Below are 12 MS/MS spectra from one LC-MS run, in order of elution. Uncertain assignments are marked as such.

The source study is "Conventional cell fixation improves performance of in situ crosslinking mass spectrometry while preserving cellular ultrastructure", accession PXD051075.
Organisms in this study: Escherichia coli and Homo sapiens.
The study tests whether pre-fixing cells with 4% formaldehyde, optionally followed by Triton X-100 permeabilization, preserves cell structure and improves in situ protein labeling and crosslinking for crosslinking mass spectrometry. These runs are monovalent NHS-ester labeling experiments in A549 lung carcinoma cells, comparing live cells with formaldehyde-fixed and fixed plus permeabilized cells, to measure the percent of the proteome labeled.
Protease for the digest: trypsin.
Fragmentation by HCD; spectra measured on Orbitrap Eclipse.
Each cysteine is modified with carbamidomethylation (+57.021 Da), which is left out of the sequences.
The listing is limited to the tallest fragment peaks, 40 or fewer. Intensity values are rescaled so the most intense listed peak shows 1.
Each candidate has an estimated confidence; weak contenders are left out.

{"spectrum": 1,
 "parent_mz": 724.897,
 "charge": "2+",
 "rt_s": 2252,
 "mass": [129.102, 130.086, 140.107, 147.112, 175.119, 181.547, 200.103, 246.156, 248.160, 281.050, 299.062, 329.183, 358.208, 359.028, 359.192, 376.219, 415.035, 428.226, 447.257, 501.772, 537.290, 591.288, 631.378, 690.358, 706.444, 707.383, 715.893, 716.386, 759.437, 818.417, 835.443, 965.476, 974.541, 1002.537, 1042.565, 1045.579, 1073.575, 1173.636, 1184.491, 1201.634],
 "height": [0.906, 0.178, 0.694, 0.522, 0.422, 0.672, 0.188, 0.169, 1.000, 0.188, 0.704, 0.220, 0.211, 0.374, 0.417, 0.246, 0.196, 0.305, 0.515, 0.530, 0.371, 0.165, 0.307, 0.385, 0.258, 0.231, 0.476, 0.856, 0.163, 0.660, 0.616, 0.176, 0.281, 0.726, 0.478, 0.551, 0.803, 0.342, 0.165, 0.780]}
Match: VGRDYVQK[+56.0262]AQTK (0.90)
Calculated mass: 1447.7783 Da; Cleavages seen: 8 of 11
Matched peaks: y2 = 248.160 | a2 = 129.102 | p-NH3++ = 716.386 | b9 = 1073.575 | b10 = 1201.634 | b8 = 1002.537 | b7 = 818.417 | a9 = 1045.579 | b8++ = 501.772 | y1 = 147.112 | y4 = 447.257 | p-H2O++ = 715.893 | y3-NH3 = 359.192 | b6 = 690.358 | b9++ = 537.290 | a10 = 1173.636 | y5 = 631.378 | b4 = 428.226 | a8 = 974.541 | y3 = 376.219 | y3-H2O = 358.208 | int AQ = 200.103 | y1-NH3 = 130.086 | b5 = 591.288 | y6 = 759.437

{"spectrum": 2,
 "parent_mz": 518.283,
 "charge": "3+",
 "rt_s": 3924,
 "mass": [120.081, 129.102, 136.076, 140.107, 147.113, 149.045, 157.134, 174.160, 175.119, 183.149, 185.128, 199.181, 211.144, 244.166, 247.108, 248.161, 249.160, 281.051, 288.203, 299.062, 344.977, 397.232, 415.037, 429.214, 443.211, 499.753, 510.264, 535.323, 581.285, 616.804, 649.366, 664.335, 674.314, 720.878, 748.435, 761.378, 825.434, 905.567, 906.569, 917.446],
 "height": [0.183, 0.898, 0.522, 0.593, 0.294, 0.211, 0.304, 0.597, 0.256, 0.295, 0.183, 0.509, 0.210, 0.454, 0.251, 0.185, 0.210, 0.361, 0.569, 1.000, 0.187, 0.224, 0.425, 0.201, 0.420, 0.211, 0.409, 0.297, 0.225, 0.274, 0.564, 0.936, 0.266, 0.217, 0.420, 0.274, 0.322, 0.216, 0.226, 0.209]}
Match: QYEK[+56.0262]SIVNYKPK (0.40)
Matched peaks: y1-H2O = 129.102 | y5 = 649.366 | imm. Y = 136.076 | y2 = 244.166 | y6 = 748.435 | y4 = 535.323 | y1 = 147.113 | b5-H2O = 674.314

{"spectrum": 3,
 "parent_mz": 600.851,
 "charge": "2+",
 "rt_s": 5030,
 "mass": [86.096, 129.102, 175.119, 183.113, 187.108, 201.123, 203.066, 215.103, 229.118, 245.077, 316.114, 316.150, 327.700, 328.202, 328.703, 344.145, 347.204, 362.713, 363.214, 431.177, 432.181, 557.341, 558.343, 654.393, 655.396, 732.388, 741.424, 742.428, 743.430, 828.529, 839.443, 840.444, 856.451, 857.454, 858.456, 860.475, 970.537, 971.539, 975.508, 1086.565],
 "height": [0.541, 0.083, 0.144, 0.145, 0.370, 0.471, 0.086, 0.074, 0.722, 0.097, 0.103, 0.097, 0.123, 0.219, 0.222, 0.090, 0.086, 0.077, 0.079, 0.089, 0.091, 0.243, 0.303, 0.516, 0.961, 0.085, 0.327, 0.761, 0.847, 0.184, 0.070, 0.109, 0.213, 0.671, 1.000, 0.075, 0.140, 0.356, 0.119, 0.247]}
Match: ADSVGK[+56.0262]LVTVR (0.30)
Matched peaks: imm. L/I = 86.096 | y7 = 828.529 | y1 = 175.119

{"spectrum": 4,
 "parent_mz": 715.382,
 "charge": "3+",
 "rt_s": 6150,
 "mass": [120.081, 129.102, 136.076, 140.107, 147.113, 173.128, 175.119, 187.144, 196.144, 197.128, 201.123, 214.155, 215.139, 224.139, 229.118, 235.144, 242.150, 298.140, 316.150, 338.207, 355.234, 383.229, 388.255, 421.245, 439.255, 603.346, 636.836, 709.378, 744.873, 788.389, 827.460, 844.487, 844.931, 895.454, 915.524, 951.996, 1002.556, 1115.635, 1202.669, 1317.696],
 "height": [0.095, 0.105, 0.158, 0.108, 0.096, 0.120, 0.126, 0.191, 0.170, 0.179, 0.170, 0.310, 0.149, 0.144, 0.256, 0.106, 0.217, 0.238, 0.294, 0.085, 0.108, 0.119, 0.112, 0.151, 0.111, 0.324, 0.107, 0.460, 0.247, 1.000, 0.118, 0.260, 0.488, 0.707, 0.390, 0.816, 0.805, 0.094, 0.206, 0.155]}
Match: QLLTLSSELSQARDENK[+56.0262]R (0.35)
Matched peaks: y13++ = 788.389 | y16++ = 951.996 | y15++ = 895.454 | y14++ = 844.931 | p-H2O+++ = 709.378 | a2 = 214.155 | y12++ = 744.873 | b2 = 242.150 | int LT-CO = 187.144 | int LT-H2O = 197.128 | int LS = 201.123 | int LT = 215.139 | b2-H2O = 224.139 | y1 = 175.119 | int LS-CO = 173.128 | b4-NH3 = 439.255 | b3 = 355.234 | y10++ = 636.836 | b3-NH3 = 338.207

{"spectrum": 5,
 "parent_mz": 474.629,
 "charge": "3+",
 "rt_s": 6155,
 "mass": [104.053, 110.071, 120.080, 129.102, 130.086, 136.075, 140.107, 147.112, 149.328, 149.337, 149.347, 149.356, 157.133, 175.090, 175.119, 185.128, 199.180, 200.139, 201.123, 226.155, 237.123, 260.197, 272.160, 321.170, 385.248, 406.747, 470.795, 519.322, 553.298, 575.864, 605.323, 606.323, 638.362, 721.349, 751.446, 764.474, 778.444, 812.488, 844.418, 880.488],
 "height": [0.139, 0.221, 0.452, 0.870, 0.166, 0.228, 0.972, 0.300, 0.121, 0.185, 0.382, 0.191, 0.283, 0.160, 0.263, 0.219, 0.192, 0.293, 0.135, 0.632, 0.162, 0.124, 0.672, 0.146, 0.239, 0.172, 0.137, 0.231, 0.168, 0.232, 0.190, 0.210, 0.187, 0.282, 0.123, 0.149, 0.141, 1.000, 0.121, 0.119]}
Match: SK[+56.0262]LPKPVQDLIK (0.90)
Calculated mass: 1420.8654 Da; Cleavages seen: 6 of 11
Matched peaks: y7 = 812.488 | y1-H2O = 129.102 | b2 = 272.160 | y1 = 147.112 | b3 = 385.248 | y10++ = 575.864 | y9++ = 519.322 | y7++ = 406.747 | int PVQDL = 553.298 | y1-NH3 = 130.086 | y8++ = 470.795 | y2 = 260.197

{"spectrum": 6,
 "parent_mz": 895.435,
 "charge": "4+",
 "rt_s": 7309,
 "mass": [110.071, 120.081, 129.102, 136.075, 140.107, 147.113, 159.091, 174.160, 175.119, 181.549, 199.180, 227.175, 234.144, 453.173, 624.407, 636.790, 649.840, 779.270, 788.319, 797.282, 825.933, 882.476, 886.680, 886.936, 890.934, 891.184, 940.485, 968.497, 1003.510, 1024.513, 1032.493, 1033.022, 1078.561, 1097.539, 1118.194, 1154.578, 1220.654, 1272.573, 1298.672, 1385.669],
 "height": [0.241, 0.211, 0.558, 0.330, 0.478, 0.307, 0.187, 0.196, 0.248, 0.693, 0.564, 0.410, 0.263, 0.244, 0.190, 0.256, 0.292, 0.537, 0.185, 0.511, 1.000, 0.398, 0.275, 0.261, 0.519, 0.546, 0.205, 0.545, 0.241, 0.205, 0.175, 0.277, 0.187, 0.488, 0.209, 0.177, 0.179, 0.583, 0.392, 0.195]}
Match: not identified

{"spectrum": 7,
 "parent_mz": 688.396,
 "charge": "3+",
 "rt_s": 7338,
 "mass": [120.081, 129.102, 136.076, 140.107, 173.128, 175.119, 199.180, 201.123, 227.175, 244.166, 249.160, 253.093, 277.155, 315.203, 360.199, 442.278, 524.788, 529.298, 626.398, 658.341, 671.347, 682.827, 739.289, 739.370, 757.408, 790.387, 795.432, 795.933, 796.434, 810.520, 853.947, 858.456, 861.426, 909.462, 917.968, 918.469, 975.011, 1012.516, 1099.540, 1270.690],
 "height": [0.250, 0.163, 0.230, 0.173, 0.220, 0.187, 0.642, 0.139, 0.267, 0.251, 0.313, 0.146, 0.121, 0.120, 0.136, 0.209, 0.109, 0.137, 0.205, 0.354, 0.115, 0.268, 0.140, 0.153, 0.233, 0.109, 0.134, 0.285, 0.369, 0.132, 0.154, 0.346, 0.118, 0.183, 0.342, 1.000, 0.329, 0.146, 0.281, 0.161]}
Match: AAGFERPSPVQLK[+56.0262]AIPLGR (0.40)
Matched peaks: imm. F = 120.081 | y4 = 442.278 | y6 = 626.398 | y1 = 175.119 | b10 = 1012.516 | y7 = 810.520

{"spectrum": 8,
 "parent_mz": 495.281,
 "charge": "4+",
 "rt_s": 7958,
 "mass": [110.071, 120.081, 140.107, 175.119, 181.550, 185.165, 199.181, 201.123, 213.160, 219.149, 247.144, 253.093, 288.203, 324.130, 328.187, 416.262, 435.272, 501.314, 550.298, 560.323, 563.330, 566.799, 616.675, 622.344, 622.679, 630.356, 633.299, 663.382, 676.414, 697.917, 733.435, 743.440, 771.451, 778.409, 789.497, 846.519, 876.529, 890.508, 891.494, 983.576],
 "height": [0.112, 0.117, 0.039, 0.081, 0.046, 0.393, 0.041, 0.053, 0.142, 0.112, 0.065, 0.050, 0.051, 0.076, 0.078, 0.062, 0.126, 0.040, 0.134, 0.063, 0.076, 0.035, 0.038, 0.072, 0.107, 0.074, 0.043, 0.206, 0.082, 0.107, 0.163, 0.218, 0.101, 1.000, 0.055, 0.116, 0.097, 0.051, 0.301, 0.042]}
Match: LADHFGGK[+56.0262]LHLGFIQIR (0.80)
Matched peaks: y6 = 733.435 | int K[+56.0262]LH = 435.272 | imm. F = 120.081 | y7 = 846.519 | imm. H = 110.071 | y16+++ isotope = 622.679 | y12++ = 697.917 | y13++ = 771.451 | y5 = 676.414 | y1 = 175.119 | int ADH = 324.130 | y16+++ = 622.344 | y14+++ = 560.323 | y3 = 416.262 | y2 = 288.203 | y8 = 983.576 | b10++ = 566.799

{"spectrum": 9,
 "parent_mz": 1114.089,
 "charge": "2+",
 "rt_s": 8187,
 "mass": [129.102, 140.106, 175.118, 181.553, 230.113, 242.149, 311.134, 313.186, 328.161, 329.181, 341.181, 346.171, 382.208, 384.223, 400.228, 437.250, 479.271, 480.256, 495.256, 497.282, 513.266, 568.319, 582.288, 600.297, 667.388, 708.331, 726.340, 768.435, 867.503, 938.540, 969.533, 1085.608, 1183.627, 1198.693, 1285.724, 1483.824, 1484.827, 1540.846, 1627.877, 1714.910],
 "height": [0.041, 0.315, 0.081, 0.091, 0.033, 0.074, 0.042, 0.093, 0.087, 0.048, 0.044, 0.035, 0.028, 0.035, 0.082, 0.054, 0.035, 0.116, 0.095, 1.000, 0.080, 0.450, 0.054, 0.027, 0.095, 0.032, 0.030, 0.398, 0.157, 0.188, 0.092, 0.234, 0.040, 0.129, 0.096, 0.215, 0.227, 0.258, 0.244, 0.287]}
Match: EAAGK[+56.0262]SSGPTSLFAVTVAPPGAR (0.90)
Calculated mass: 2226.1644 Da; Cleavages seen: 15 of 22
Matched peaks: y5 = 497.282 | y6 = 568.319 | y8 = 768.435 | y18 = 1714.910 | y16 = 1540.846 | y17 = 1627.877 | y11 = 1085.608 | y15 isotope = 1484.827 | y15 = 1483.824 | y10 = 938.540 | y9 = 867.503 | y12 = 1198.693 | y5-NH3 = 480.256 | y13 = 1285.724 | b5-H2O = 495.256 | y7 = 667.388 | int AGK[+56.0262] = 313.186 | y20-H2O++ = 969.533 | y4 = 400.228 | y1 = 175.118 | b5 = 513.266 | int GK[+56.0262] = 242.149 | b6-H2O = 582.288 | int GK[+56.0262]S = 329.181 | b4-H2O = 311.134 | int AAGK[+56.0262] = 384.223 | b8-H2O = 726.340 | b6 = 600.297

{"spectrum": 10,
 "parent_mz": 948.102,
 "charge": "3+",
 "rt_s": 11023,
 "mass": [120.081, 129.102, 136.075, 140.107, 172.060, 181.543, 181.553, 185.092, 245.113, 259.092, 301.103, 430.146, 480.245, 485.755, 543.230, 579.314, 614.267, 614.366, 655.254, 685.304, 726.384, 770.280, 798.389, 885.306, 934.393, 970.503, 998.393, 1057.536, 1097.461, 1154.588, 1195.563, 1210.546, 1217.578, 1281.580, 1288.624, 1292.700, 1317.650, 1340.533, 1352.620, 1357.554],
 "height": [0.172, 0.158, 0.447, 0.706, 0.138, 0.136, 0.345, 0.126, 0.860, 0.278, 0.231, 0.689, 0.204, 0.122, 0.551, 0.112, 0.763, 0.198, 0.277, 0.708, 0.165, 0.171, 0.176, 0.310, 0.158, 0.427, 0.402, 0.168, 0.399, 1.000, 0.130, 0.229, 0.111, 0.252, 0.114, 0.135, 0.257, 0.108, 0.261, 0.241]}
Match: SSVNCPFSSQDMK[+56.0262]YPSPFFVFGEK as its M+1 isotope (0.40)
Matched peaks: y10 = 1154.588 | imm. Y = 136.075 | y8 = 970.503 | y11 = 1317.650 | y4 = 480.245 | imm. F = 120.081 | y9 = 1057.536 | y6 = 726.384 | y1-H2O = 129.102 | y8++ = 485.755 | y5 = 579.314 | b12 = 1340.533

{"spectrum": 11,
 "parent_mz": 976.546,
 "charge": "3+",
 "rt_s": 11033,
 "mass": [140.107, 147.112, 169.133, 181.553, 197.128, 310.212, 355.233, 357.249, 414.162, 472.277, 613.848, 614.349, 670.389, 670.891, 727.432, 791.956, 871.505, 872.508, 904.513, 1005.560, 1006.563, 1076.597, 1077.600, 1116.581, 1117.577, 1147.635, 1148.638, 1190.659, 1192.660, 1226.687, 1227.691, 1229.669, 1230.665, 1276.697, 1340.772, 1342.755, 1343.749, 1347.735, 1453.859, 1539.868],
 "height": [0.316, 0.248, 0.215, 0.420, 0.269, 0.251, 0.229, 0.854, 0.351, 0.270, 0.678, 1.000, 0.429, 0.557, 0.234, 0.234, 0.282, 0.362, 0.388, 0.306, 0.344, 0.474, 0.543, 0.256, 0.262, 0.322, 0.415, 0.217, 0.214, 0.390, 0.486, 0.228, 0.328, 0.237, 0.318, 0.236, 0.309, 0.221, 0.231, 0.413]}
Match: K[+56.0262]GIIRPGTAFELLEAQAATGYVIDPIK (0.40)
Matched peaks: b11++ isotope = 614.349 | y3 = 357.249 | b11++ = 613.848 | b12++ isotope = 670.891 | y10 isotope = 1077.600 | b11 isotope = 1227.691 | y10 = 1076.597 | b12++ = 670.389 | y11 isotope = 1148.638 | b11 = 1226.687 | y8 = 904.513 | y9 isotope = 1006.563 | y23++ = 1230.665 | y11 = 1147.635 | y25++ = 1343.749 | y9 = 1005.560 | y4 = 472.277 | y1 = 147.112 | b3 = 355.233

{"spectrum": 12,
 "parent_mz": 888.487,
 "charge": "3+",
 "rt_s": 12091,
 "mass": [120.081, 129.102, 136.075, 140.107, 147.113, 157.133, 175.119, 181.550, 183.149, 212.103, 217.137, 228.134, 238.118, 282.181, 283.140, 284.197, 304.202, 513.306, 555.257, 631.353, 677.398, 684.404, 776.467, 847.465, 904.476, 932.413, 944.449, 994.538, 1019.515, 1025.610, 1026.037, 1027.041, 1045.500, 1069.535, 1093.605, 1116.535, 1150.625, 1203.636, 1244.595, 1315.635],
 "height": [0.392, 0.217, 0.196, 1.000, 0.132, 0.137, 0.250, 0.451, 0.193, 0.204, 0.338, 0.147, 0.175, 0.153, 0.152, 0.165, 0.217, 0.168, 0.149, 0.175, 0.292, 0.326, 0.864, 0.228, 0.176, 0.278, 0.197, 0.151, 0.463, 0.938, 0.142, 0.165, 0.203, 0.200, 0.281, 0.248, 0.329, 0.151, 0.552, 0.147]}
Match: SK[+56.0262]GIAYVEFVDVSSVPLAIGLTGQR as its M+1 isotope (0.40)
Matched peaks: y10 = 1025.610 | imm. F = 120.081 | b10 = 1150.625 | y1 = 175.119 | imm. Y = 136.075 | b8 = 904.476 | y6 = 631.353 | b5 = 513.306 | int IGL = 284.197 | int PLA = 282.181